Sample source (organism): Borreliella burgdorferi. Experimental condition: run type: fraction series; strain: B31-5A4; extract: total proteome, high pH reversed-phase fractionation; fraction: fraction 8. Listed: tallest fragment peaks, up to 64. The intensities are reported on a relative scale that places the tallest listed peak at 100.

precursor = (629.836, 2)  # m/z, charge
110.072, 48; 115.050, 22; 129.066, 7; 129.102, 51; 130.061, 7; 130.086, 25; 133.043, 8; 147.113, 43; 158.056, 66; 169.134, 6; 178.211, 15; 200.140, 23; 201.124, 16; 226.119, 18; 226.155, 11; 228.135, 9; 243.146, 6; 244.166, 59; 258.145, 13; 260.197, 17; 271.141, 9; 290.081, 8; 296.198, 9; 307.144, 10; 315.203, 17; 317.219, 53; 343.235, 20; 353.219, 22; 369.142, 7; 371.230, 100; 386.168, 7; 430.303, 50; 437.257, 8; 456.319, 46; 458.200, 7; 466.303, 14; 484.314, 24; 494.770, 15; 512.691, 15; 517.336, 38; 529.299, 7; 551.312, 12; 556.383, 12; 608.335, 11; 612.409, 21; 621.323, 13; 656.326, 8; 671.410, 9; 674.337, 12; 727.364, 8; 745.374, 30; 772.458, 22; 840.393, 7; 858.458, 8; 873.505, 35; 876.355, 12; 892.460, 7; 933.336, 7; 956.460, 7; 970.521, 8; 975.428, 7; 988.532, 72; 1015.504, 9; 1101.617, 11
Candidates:
1. [+42.0106]-N[+0.9840]IDTTDKLAPK 65%
2. [+42.0106]-NIDTTDKLAPK with an M+1 precursor 20%
Interpreted peaks for the first candidate:
110.072, 48 [?]; 115.050, 22 [?]; 129.066, 7 [?]; 129.102, 51 [y1-H2O]; 130.061, 7 [?]; 130.086, 25 [y1-NH3]; 133.043, 8 [?]; 147.113, 43 [y1]; 158.056, 66 [?]; 169.134, 6 [?]; 178.211, 15 [?]; 200.140, 23 [?]; 201.124, 16 [?]; 226.119, 18 [?]; 226.155, 11 [y2-H2O]; 228.135, 9 [?]; 243.146, 6 [?]; 244.166, 59 [y2]; 258.145, 13 [?]; 260.197, 17 [?]; 271.141, 9 [?]; 290.081, 8 [?]; 296.198, 9 [?]; 307.144, 10 [?]; 315.203, 17 [y3]; 317.219, 53 [?]; 343.235, 20 [?]; 353.219, 22 [?]; 369.142, 7 [?]; 371.230, 100 [?]; 386.168, 7 [?]; 430.303, 50 [?]; 437.257, 8 [y8++]; 456.319, 46 [?]; 458.200, 7 [?]; 466.303, 14 [?]; 484.314, 24 [?]; 494.770, 15 [y9++]; 512.691, 15 [?]; 517.336, 38 [?]; 529.299, 7 [?]; 551.312, 12 [y10++]; 556.383, 12 [y5]; 608.335, 11 [?]; 612.409, 21 [?]; 621.323, 13 [precursor-NH3++]; 656.326, 8 [?]; 671.410, 9 [y6]; 674.337, 12 [?]; 727.364, 8 [?]; 745.374, 30 [?]; 772.458, 22 [y7]; 840.393, 7 [?]; 858.458, 8 [?]; 873.505, 35 [y8]; 876.355, 12 [?]; 892.460, 7 [?]; 933.336, 7 [?]; 956.460, 7 [?]; 970.521, 8 [y9-H2O]; 975.428, 7 [?]; 988.532, 72 [y9]; 1015.504, 9 [b9]; 1101.617, 11 [y10]